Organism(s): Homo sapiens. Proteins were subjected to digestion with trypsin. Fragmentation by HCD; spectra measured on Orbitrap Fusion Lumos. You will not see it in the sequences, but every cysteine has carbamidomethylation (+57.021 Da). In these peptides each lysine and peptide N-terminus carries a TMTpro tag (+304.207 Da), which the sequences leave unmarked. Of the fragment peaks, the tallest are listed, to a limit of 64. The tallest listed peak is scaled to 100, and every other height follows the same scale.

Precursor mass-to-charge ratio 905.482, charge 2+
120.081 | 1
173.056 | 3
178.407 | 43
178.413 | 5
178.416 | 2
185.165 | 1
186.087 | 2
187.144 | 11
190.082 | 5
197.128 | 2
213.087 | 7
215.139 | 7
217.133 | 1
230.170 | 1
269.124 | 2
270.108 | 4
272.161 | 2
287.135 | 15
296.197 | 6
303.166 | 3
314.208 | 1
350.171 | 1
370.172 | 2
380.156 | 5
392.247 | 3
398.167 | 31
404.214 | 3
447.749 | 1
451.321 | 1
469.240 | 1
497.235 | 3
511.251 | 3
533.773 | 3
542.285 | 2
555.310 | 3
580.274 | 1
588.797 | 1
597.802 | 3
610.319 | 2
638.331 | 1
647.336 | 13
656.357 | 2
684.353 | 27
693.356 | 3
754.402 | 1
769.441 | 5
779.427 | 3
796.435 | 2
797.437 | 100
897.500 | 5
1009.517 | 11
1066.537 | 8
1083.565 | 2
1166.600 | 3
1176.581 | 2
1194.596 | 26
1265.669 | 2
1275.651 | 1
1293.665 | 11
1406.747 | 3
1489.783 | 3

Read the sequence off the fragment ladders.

The precursor ion (m/z 905.482, charge 2+) has a neutral mass of 1808.949 Da.

For the y series, read from the C-terminus and start from water plus a proton (19.018):
y2 190.082: +171.064 = tentatively G + N, order unknown
y3 303.166: +113.084 = L/I
y4 404.214: +101.048 = T
Interval from the last y ion to the full peptide (MH+): 1405.74 = an unassigned stretch

b ladder, starting at 1.007 for a proton, read from the N-terminus:
b1 392.247: +391.240 = S with the terminal +304.21
b2 555.310: +163.063 = Y
b3 684.353: +129.043 = E
b4 797.437: +113.084 = L/I
b6 1009.517: +212.080 = tentatively D + P, order unknown
b7 1066.537: +57.020 = G
b8 1194.596: +128.059 = Q
b9 1293.665: +99.069 = V
b10 1406.747: +113.082 = L/I

Together the steps give SYEL{212.080}GQVLTL{171.064}, with each open stretch written as its mass. L stands for leucine or isoleucine, which have the same mass.

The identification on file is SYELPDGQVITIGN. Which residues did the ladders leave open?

PD accounts for the 212.080 gap (calc. 212.080).
GN accounts for the 171.064 gap (calc. 171.064).
The whole peptide comes to 1808.948 Da, against 1808.949 measured.

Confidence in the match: 99%
Peak assignments:
190.082	y2
303.166	y3
404.214	y4
392.247	b1
555.310	b2
684.353	b3
797.437	b4
1009.517	b6
1066.537	b7
1194.596	b8
1293.665	b9
1406.747	b10
173.056	y2-17
779.427	b4-18
1176.581	b8-18
1275.651	b9-18
1489.783	b11-18
656.357	a3
769.441	a4
1166.600	a8
1265.669	a9
186.087	internal GQ
187.144	internal IT-28
197.128	internal IT-18
213.087	internal PD
215.139	internal IT
270.108	internal PDG
272.161	internal TIG
296.197	internal VIT-18
314.208	internal VIT
398.167	internal PDGQ
497.235	internal PDGQV
610.319	internal PDGQVI